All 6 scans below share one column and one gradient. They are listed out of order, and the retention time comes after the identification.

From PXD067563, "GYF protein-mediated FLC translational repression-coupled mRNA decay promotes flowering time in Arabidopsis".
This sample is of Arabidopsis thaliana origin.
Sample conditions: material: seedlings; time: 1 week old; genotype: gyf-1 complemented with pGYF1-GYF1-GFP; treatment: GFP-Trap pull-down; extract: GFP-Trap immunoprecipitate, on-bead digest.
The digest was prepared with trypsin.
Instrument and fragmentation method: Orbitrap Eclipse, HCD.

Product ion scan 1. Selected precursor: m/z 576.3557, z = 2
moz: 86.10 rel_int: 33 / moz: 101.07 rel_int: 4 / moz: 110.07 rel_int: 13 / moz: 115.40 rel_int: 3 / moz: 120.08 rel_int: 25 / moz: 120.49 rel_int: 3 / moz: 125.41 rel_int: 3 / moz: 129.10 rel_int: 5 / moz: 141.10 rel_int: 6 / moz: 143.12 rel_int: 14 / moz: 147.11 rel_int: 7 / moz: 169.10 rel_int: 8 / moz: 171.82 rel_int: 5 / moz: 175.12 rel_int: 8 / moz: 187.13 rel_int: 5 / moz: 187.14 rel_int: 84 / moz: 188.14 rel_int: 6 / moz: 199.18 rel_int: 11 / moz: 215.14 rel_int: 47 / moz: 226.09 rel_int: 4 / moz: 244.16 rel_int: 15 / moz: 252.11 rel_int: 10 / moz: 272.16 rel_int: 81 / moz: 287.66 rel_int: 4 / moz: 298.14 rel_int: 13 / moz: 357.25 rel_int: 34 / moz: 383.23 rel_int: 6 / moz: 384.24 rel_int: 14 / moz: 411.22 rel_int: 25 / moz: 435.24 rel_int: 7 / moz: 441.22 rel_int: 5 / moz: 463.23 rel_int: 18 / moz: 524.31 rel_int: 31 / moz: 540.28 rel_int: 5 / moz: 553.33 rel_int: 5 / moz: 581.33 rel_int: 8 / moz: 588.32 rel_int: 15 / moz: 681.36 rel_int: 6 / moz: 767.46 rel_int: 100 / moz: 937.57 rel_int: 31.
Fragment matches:
  86.10 Imm-L/I
  129.10 y(1)-H2O
  141.10 internal-PA-CO
  147.11 y(1)
  169.10 internal-PA
  187.14 a(2)
  188.14 a(2) M+1
  215.14 b(2)
  244.16 y(2)
  272.16 b(3)
  298.14 internal-PAE
  357.25 y(3)
  384.24 y(7)++
  411.22 internal-IPAE
  524.31 internal-PAEIL
  553.33 b(6)
  767.46 y(7)
  937.57 y(9)
Peptide call: TLGIPAEILPK
Estimated confidence: 99%
Retention time: 60.6 min

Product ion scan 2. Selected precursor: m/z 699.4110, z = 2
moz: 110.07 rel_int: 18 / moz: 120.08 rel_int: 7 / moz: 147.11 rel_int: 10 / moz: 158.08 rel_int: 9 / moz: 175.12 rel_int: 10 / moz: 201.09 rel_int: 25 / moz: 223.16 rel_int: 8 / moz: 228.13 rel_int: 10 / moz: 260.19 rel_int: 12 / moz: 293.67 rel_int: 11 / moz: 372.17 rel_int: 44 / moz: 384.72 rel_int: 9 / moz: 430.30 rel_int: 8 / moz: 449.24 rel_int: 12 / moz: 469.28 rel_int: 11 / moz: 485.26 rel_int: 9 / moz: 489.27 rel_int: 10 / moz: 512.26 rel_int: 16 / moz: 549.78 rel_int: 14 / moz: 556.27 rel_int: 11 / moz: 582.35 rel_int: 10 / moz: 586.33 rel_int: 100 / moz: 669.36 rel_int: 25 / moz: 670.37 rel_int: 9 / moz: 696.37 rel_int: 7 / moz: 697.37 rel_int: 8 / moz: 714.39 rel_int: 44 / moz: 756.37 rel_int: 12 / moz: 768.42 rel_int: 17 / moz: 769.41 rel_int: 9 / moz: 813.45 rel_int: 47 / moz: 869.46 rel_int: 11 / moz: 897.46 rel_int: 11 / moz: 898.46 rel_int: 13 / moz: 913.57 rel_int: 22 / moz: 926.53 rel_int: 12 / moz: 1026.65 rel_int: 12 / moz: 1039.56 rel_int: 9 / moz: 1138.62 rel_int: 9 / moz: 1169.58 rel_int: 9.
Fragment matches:
  110.07 Imm-H
  147.11 y(1)
  260.19 y(2)
  372.17 b(3)
  430.30 y(4)
  485.26 b(4)
  582.35 y(11)++
  756.37 b(7)
  869.46 b(8)
  913.57 y(9)
  1026.65 y(10)
  1039.56 b(10)
  1138.62 b(11)
Peptide call: YAHIGDVIVAVIK
Estimated confidence: 99%
Retention time: 62.5 min

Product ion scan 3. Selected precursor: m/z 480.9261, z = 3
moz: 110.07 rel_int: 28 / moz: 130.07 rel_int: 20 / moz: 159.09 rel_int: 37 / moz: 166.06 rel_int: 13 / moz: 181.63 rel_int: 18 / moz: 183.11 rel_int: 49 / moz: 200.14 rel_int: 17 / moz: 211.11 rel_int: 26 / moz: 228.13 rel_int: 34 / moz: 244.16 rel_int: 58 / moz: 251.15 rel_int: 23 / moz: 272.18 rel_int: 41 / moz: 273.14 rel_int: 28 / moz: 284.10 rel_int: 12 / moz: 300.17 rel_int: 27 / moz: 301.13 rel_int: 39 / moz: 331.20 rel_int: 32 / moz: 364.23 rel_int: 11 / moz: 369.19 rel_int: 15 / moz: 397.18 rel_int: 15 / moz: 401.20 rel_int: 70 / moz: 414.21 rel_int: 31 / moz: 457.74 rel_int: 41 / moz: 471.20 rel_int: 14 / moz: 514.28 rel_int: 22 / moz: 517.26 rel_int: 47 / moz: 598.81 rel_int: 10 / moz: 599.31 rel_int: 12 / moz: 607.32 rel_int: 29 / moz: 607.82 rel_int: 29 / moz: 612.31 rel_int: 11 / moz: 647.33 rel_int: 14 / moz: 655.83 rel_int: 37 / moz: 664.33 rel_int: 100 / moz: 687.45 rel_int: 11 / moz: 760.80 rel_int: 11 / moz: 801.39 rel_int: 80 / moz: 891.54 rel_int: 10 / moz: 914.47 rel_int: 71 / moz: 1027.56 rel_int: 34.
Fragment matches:
  110.07 Imm-H
  159.09 Imm-W
  200.14 a(2)
  211.11 b(2)-NH3
  228.13 b(2)
  244.16 y(2)
  251.15 internal-LH
  272.18 internal-WL-CO
  273.14 internal-NW-CO
  300.17 internal-WL
  301.13 internal-NW
  331.20 y(3)
  364.23 internal-LLH
  397.18 b(3)-NH3
  401.20 y(7)++
  414.21 b(3)
  457.74 y(8)++
  471.20 internal-HFGE
  514.28 y(9)++
  517.26 y(5)
  598.81 y(10)-NH3++
  599.31 b(10)++
  607.32 y(10)++
  607.82 y(10)++ M+1
  655.83 y(11)-NH3++
  664.33 y(6)
  801.39 y(7)
  914.47 y(8)
  1027.56 y(9)
Peptide call: LNWLLHFGESPK
Estimated confidence: 99%
Retention time: 61.6 min

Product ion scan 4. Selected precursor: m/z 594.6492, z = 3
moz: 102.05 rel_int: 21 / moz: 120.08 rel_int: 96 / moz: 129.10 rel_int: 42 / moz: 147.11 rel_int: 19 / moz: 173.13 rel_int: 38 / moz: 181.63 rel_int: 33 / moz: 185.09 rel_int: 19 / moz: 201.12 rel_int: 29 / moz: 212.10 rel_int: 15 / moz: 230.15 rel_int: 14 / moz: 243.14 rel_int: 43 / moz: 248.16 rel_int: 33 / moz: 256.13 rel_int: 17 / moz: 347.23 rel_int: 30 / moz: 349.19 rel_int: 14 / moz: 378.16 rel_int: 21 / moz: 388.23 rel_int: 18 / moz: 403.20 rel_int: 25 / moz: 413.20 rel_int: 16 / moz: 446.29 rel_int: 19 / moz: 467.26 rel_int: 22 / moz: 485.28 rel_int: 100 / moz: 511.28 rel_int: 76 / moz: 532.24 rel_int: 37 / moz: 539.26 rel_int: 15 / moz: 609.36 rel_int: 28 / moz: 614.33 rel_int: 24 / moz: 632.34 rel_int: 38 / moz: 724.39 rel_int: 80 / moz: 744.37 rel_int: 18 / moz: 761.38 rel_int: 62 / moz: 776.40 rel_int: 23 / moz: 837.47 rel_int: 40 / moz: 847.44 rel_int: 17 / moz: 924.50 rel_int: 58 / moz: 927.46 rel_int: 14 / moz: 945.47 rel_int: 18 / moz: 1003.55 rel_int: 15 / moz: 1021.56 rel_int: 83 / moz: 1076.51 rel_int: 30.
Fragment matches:
  102.05 Imm-E
  120.08 Imm-F
  129.10 y(1)-H2O
  147.11 y(1)
  173.13 internal-SI-CO
  185.09 internal-PS
  201.12 internal-SI
  230.15 b(2)
  248.16 y(2)
  256.13 internal-PAS
  347.23 y(3)
  378.16 internal-DYV
  403.20 internal-PASF
  413.20 internal-PSID
  446.29 y(4)
  467.26 b(5)-H2O
  511.28 y(9)++
  532.24 internal-PASFE
  609.36 y(5)
  614.33 b(6)-H2O
  632.34 b(6)
  724.39 y(6)
  761.38 b(7)
  837.47 y(7)
  924.50 y(8)
  927.46 b(9)-H2O
  945.47 b(9)
  1003.55 y(9)-H2O
  1021.56 y(9)
Peptide call: KTPASFEPSIDYVVTK
Estimated confidence: 99%
Retention time: 48.5 min

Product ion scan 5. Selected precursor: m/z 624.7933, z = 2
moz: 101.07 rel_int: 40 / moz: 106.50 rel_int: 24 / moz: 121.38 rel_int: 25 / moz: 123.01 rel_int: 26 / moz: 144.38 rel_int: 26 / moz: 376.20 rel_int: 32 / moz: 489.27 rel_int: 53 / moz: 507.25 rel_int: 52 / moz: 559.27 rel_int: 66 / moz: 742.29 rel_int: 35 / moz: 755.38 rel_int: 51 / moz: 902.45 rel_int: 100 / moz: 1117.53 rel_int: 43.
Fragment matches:
  101.07 Imm-Q
  376.20 y(3)
  489.27 y(4)
  507.25 y(8)-NH3++
  559.27 y(9)++
  742.29 b(6)-H2O
  755.38 y(6)
  902.45 y(7)
  1117.53 y(9)
Peptide call: MSQFEHLSNR
Estimated confidence: 99%
Retention time: 22.7 min

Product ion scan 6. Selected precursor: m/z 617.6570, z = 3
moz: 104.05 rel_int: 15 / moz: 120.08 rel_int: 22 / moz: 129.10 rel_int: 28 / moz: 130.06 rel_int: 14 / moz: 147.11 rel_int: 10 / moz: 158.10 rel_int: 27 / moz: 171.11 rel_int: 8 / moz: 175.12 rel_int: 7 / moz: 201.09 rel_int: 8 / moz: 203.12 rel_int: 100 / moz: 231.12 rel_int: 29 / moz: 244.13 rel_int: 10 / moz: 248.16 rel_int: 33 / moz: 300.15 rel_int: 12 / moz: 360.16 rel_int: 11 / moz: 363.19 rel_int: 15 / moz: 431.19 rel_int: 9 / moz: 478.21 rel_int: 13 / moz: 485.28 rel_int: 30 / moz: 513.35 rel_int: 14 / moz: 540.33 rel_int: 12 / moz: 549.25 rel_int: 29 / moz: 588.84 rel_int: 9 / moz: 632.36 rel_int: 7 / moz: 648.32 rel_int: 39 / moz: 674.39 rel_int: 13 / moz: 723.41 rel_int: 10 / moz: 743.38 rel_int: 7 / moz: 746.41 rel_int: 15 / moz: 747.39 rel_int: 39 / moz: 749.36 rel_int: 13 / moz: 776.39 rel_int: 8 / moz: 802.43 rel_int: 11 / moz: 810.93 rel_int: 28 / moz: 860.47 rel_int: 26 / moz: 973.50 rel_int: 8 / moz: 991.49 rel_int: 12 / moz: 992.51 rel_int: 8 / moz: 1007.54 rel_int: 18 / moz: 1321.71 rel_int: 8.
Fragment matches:
  104.05 Imm-M
  120.08 Imm-F
  129.10 y(1)-H2O
  147.11 y(1)
  171.11 internal-AV
  201.09 internal-EA
  203.12 a(2)
  231.12 b(2)
  244.13 internal-DK
  248.16 y(2)
  300.15 internal-VEA
  360.16 b(3)
  363.19 y(3)
  431.19 b(4)
  478.21 y(4)
  549.25 y(5)
  648.32 y(6)
  746.41 y(14)++
  747.39 y(7)
  810.93 y(15)++
  860.47 y(8)
  991.49 b(9)
  1007.54 y(9)
  1321.71 y(12)
Peptide call: MVEAVADKFIVVADDTK
Estimated confidence: 99%
Retention time: 56.7 min